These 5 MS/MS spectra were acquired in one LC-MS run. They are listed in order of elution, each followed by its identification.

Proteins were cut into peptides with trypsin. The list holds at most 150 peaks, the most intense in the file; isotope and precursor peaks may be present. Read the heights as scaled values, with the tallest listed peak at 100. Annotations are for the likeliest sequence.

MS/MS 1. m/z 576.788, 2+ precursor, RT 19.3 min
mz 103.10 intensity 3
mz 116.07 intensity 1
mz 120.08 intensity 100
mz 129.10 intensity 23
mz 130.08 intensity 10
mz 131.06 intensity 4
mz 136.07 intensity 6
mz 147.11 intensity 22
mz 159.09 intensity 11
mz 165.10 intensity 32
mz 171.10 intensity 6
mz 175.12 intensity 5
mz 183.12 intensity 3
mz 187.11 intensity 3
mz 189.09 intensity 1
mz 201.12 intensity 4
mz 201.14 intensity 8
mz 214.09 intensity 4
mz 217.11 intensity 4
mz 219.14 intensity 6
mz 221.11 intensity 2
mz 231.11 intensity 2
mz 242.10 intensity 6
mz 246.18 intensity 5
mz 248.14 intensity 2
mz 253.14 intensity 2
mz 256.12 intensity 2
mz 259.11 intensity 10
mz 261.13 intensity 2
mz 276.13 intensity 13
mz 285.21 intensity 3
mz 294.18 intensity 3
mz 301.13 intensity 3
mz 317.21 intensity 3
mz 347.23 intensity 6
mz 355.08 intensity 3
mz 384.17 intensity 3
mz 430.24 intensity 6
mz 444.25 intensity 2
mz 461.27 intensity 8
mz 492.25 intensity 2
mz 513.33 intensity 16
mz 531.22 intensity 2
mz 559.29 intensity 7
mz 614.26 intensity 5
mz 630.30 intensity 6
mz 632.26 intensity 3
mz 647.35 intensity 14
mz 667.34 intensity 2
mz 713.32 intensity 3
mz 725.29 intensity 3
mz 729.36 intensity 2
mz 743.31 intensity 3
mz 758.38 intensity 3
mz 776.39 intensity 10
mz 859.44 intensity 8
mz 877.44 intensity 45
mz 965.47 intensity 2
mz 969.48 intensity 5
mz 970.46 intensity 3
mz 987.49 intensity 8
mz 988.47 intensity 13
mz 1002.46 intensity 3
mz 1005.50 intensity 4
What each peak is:
120.08 imm. F
877.44 y7
147.11 y1
647.35 y5
988.47 y8-17
276.13 b2
159.09 imm. W
776.39 y6
259.11 b2-17
859.44 y7-18
461.27 y4
987.49 y8-18
347.23 y3
246.18 y2
1005.50 y8
758.38 y6-18
301.13 internal WN
531.22 internal TEWN
444.25 y4-17
248.14 a2
Suggested sequence: FQTEWNTVK (0.99)
Elemental formula: C53H77N13O16 | Matched intensity: 56% | Residues the ladder does not order: none

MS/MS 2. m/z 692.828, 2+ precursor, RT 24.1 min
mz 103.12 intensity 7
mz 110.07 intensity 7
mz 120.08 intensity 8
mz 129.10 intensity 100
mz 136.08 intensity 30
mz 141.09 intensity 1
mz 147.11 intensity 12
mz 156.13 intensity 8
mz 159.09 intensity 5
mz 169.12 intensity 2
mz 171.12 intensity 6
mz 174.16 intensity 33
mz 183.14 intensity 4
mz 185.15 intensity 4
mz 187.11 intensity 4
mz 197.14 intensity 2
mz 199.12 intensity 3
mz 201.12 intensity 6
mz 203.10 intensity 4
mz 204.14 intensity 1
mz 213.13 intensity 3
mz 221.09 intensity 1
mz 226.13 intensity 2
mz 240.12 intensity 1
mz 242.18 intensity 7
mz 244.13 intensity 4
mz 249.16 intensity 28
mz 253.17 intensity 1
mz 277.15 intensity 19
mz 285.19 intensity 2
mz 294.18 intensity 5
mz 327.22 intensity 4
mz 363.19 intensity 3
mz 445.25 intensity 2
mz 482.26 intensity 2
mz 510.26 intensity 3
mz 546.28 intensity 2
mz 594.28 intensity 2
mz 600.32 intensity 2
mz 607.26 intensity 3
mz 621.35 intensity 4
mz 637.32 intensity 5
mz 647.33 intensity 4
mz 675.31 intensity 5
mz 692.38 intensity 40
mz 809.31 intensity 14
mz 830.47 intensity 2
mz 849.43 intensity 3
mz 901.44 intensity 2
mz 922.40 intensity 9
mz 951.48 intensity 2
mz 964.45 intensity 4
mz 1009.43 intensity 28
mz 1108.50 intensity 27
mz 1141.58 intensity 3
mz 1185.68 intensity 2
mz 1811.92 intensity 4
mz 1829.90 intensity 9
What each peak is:
129.10 y1-18
136.08 imm. Y
249.16 a2
1009.43 y9
1108.50 y10
277.15 b2
809.31 y7
922.40 y8
363.19 y3
607.26 y5
445.25 b4-18
Suggested sequence: YLVSLSDDESEK (0.99)
Elemental formula: C59H93N13O25 | Matched intensity: 52% | Residues the ladder does not order: Y1-L2, S6-D7, D8-E9, S10-K12

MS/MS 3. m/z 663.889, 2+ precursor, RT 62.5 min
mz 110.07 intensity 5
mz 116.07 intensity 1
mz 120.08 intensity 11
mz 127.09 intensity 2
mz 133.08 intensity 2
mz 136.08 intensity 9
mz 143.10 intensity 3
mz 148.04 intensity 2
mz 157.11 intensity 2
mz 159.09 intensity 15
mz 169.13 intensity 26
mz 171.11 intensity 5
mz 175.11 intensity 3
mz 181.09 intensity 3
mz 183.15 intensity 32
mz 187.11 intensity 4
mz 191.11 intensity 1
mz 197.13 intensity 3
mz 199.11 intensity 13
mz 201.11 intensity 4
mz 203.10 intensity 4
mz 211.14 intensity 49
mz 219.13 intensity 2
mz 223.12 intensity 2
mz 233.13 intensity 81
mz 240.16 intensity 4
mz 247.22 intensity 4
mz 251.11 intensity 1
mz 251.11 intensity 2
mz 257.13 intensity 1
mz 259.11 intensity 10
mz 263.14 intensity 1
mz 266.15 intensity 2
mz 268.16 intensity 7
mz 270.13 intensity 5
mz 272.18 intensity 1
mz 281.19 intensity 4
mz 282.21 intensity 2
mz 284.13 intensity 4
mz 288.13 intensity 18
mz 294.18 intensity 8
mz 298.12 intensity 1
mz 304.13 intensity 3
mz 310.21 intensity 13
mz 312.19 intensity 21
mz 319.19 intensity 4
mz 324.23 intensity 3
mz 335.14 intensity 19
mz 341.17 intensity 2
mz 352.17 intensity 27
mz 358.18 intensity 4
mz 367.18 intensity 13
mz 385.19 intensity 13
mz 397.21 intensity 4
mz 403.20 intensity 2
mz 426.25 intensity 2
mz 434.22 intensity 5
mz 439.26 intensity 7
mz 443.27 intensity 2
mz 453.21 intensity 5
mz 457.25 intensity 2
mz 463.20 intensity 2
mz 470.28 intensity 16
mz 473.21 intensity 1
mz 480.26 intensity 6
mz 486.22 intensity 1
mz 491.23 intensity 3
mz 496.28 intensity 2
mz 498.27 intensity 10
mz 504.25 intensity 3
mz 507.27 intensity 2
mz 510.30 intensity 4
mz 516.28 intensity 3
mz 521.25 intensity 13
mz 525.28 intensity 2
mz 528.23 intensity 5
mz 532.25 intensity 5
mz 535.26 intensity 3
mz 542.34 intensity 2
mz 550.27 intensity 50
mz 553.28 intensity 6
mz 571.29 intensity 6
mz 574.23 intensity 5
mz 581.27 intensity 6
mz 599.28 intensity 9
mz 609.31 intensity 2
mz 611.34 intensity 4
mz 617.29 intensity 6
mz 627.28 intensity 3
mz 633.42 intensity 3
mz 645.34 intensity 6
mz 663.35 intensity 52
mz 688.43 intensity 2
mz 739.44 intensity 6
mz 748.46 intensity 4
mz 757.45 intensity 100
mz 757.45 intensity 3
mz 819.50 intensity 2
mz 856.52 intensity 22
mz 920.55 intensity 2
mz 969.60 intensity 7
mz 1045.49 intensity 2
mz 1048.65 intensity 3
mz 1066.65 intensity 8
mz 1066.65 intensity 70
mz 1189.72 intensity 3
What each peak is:
757.45 y7
233.13 a2
1066.65 y10
856.52 y8
310.21 internal PLV
294.18 b3-64
439.26 internal PLLD
969.60 y9
739.44 y7-18
434.22 y4
510.30 internal PLLDA
611.34 internal PLLDAT
358.18 b3
1048.65 y10-18
324.23 internal LPL
Suggested sequence: M[Oxidation]LPLVPLLDATK (0.90)
Elemental formula: C61H107N13O17S | Matched intensity: 34% | Residues the ladder does not order: M1-L2, P6-L8, D9-K12

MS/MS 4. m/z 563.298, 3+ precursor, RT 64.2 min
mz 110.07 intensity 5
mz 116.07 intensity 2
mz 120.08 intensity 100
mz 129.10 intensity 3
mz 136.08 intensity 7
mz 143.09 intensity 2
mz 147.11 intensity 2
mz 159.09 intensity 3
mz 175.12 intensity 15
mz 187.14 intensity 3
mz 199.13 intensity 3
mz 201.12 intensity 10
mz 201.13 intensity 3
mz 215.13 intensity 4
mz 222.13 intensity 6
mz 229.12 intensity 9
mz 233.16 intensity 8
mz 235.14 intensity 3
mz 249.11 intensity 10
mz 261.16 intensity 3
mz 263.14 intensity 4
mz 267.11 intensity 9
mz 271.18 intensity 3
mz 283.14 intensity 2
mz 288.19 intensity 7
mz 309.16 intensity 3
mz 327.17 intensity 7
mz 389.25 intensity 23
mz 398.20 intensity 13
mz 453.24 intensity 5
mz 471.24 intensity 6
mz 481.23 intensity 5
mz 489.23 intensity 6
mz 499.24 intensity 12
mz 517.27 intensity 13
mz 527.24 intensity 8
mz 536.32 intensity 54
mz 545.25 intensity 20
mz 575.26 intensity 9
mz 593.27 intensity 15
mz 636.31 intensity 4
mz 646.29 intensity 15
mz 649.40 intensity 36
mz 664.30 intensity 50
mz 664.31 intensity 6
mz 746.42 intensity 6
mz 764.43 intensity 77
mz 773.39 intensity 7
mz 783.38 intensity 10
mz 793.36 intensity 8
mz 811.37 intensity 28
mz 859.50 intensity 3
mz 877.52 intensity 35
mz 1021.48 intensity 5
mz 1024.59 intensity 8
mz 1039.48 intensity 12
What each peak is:
120.08 imm. F
764.43 y6
536.32 y4
664.30 b6
649.40 y5
877.52 y7
811.37 b7
389.25 y3
646.29 b6-18
593.27 b5
175.12 y1
398.20 internal PTQA
1039.48 b9
783.38 a7
201.12 internal LD-28
267.11 b2
229.12 internal LD
575.26 b5-18
793.36 b7-18
1024.59 y8
327.17 internal PTQ
746.42 y6-18
1021.48 b9-18
110.07 imm. H
636.31 a6
271.18 y2-17
859.50 y7-18
261.16 internal FL
309.16 internal PTQ-18
Suggested sequence: EHPTQAFLDLFTIR (0.99)
Elemental formula: C78H118N20O22 | Matched intensity: 78% | Residues the ladder does not order: E1-H2, P3-Q5, T12-I13

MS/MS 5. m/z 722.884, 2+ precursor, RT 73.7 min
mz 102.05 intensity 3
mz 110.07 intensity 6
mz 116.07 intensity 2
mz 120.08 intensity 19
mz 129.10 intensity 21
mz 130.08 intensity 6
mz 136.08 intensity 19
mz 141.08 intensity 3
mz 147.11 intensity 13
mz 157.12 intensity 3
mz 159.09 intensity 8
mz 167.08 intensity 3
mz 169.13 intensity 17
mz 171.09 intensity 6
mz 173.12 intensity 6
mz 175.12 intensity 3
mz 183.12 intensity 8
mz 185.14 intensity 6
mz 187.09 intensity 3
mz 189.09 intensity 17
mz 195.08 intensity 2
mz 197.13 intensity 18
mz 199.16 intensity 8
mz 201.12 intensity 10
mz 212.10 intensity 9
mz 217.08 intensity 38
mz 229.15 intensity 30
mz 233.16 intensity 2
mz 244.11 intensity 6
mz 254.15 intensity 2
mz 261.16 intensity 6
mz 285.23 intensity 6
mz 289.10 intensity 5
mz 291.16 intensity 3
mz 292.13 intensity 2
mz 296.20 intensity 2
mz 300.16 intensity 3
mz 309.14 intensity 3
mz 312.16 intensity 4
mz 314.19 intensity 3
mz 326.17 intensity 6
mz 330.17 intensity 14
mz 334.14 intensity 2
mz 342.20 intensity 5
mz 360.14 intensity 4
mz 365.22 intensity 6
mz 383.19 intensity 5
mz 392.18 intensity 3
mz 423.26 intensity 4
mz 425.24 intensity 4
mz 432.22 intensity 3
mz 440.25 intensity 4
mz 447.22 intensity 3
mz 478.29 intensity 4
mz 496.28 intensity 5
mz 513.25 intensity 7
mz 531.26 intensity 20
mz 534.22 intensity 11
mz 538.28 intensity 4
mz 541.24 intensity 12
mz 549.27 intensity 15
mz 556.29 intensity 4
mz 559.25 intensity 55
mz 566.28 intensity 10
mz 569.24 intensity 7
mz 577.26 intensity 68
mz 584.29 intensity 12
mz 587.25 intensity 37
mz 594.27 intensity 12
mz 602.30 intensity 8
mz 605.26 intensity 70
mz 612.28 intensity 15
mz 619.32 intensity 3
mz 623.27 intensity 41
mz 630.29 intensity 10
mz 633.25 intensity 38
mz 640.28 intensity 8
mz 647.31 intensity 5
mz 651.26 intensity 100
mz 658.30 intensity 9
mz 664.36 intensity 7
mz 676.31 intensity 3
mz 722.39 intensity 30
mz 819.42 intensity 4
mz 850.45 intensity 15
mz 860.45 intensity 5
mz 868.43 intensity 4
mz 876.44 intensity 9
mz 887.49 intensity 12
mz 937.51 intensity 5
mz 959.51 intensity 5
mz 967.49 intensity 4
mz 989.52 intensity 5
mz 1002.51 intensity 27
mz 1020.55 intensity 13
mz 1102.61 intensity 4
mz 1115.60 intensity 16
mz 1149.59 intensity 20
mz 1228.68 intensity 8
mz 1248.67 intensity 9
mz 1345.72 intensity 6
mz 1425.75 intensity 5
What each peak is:
217.08 b2
1002.51 y8
136.08 imm. Y
189.09 a2
1115.60 y9
330.17 b3
147.11 y1
887.49 y7
1228.68 y10
312.16 b3-18
423.26 y3
425.24 b4-18
102.05 imm. E
Suggested sequence: SELLDYLSTYIK (0.90)
Elemental formula: C67H105N13O22 | Matched intensity: 15% | Residues the ladder does not order: S1-E2, Y6-T9, Y10-I11
Further peaks fit a co-eluting peptide: VPVEGIWADIFAK (2+), giving b2 197.13, b3 296.20, y3 365.22, y6 664.36, y7 850.45, y9 1020.55, y10 1149.59, y11 1248.67, y12 1345.72